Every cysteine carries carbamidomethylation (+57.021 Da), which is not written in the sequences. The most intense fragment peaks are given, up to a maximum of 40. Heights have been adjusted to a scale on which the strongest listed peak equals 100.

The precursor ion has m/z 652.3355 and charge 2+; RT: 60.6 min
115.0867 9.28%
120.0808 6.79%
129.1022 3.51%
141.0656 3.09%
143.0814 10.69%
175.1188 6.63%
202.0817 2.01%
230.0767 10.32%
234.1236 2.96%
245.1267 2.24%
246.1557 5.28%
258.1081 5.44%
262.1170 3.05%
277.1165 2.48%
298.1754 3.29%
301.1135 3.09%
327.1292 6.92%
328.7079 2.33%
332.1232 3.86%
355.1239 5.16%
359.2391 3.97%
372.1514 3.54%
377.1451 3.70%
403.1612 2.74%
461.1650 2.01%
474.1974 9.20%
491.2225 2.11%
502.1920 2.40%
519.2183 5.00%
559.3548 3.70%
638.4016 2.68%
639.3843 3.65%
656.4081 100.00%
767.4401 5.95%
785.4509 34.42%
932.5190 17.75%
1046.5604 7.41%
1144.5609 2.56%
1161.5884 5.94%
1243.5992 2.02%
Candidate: AADNFEPSLIAR 99%
PTMs: none | Monoisotopic mass: 1302.6568 Da | Precursor error: -0.3 ppm | Explained intensity: 89% | Backbone bonds with an ion: 9 of 11 | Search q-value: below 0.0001 | Species: Streptococcus mutans | Observed mass: 1302.656 Da | Order not fixed by the main ion series: S8-L9
Annotated peaks: 115.0867 = a2 | 120.0808 = immonium F | 143.0814 = b2 | 175.1188 = y1 | 202.0817 = int DN-CO | 230.0767 = int DN | 234.1236 = int NF-CO | 246.1557 = y2 | 258.1081 = b3 | 262.1170 = int NF | 277.1165 = int FE | 298.1754 = int PSL | 301.1135 = int ADN | 328.7079 = y6++ | 355.1239 = b4-NH3 | 359.2391 = y3 | 372.1514 = b4 | 377.1451 = int DNF | 491.2225 = a5 | 502.1920 = b5-NH3 | 519.2183 = b5 | 559.3548 = y5 | 638.4016 = y6-H2O | 639.3843 = y6-NH3 | 656.4081 = y6 | 767.4401 = y7-H2O | 785.4509 = y7 | 932.5190 = y8 | 1046.5604 = y9 | 1144.5609 = y10-NH3 | 1161.5884 = y10

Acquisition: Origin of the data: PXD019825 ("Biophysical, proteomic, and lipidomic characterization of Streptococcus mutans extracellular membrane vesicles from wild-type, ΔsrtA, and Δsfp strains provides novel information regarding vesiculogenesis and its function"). organism=Streptococcus mutans serotype C. Experimental condition: material: cytoplasmic membrane; medium: Terleckyj defined medium; genotype: wild type. The proteins underwent trypsin digestion. The experiment used Q Exactive HF as its mass spectrometer.